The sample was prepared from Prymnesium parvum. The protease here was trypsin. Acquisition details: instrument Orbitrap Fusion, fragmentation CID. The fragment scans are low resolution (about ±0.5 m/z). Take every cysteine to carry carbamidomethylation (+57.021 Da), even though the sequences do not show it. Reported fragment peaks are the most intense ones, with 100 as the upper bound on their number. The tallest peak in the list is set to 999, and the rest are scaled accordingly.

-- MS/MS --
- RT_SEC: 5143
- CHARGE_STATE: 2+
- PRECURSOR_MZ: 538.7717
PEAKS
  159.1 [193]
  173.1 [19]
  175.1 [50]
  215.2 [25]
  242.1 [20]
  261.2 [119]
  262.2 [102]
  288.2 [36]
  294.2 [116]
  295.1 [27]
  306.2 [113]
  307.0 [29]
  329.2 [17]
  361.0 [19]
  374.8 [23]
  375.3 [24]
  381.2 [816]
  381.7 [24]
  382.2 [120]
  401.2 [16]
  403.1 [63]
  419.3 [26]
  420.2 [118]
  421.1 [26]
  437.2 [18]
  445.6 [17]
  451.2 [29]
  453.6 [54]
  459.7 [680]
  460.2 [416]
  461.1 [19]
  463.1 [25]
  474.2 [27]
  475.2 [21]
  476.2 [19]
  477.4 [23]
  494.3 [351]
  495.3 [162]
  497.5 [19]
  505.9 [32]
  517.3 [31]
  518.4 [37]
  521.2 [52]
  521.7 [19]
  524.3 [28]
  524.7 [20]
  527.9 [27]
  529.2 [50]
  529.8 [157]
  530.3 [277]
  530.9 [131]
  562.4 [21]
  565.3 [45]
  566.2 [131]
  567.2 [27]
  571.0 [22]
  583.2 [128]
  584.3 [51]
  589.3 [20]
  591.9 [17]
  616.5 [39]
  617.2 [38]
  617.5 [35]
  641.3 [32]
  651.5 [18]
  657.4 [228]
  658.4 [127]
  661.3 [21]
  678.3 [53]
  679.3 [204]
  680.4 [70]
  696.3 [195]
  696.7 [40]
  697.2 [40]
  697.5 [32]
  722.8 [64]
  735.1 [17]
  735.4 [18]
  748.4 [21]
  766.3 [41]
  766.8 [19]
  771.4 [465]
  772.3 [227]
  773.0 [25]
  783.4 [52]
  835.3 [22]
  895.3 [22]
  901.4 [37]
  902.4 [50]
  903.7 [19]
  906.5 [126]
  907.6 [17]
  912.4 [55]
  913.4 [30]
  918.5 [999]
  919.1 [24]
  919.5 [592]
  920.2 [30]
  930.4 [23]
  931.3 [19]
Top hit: SAFNYISFK 99%
Explained intensity: 62%
Cleavages seen: 7 of 8
Source protein: Myosin motor domain-containing protein (AB1Y20_003399, A0AB34JD81)
Position in protein: 1073-1081
Measured neutral mass: 1075.529 Da
Peak annotations: 294.2 (y2); 381.2 (y3); 494.3 (y4); 657.4 (y5); 771.4 (y6); 918.5 (y7); 459.7 (y7^2+); 159.1 (b2); 306.2 (b3); 420.2 (b4); 583.2 (b5); 696.3 (b6); 783.4 (b7); 930.4 (b8); 901.4 (y7-17); 288.2 (b3-18); 403.1 (b4-17); 565.3 (b5-18); 566.2 (b5-17); 678.3 (b6-18); 679.3 (b6-17); 766.3 (b7-17); 912.4 (b8-18); 902.4 (a8); 529.8 (precursor-18^2+); 421.1 (b4 iso1); 567.2 (b5-17 iso1); 584.3 (b5 iso1); 658.4 (y5 iso1); 680.4 (b6-17 iso1); 772.3 (y6 iso1)